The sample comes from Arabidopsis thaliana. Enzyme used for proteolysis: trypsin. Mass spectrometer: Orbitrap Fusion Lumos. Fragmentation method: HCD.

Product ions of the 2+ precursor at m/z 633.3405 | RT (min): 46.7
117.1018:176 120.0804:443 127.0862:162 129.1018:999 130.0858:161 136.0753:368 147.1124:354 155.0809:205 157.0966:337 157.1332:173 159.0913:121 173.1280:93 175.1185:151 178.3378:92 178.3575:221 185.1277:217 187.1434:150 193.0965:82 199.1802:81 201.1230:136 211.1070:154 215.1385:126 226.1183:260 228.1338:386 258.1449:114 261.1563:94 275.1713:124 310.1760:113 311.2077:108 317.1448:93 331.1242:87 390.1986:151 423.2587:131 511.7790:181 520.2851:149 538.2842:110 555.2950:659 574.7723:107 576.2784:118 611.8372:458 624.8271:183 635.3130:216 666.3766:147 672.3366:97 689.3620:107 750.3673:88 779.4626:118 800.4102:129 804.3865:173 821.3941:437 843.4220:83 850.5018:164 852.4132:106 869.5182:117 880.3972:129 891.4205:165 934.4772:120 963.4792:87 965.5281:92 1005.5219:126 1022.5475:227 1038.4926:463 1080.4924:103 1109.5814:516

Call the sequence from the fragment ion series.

The precursor, m/z 633.3405 with charge state 2+, has neutral mass 1264.666 Da.

Here is the y series, read from the C-terminus and starting from water plus a proton (19.018):
y1 147.1124: +128.0946 = K
y2 310.1760: +163.0636 = Y
y3 423.2587: +113.0827 = L/I
y4 538.2842: +115.0255 = D
y5 666.3766: +128.0924 = K
y6 779.4626: +113.0860 = L/I
y7 850.5018: +71.0392 = A
y8 965.5281: +115.0263 = D
y9 1022.5475: +57.0194 = G
y10 1109.5814: +87.0339 = S
End of the y ladder to MH+: 156.09 = a mass that would fit R, or G + V

b series, read from the N-terminus, beginning at a proton (1.007):
b? 157.0966: +156.0893 = a mass that would fit R, or G + V
b? 843.4220: +686.3254 = a stretch of undetermined residues
From: last b ion; to: whole peptide (MH+ - H2O); difference: 404.24 = a stretch of undetermined residues

These singly charged ions give only part of the sequence: <156.0893>SGDALKDLYK. Leu and Ile weigh the same, so both are written L.

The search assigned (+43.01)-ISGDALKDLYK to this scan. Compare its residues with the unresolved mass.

156.0893: (+43.01)-I, 156.090 by calculation
Its calculated mass is 1264.666 Da, and the precursor gives 1264.666.

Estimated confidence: 90%
Annotated peaks: 129.1018: a1, 130.0858: y1-NH3, 136.0753: immonium Y, 147.1124: y1, 157.0966: b1, 157.1332: internal AL-CO, 185.1277: internal AL, 226.1183: b2-H2O, 310.1760: y2, 331.1242: internal SGDA, 423.2587: y3, 511.7790: y9^2+, 538.2842: y4, 555.2950: y10^2+, 624.8271: parent-NH3^2+, 666.3766: y5, 779.4626: y6, 843.4220: b8, 850.5018: y7, 965.5281: y8, 1005.5219: y9-NH3, 1022.5475: y9, 1109.5814: y10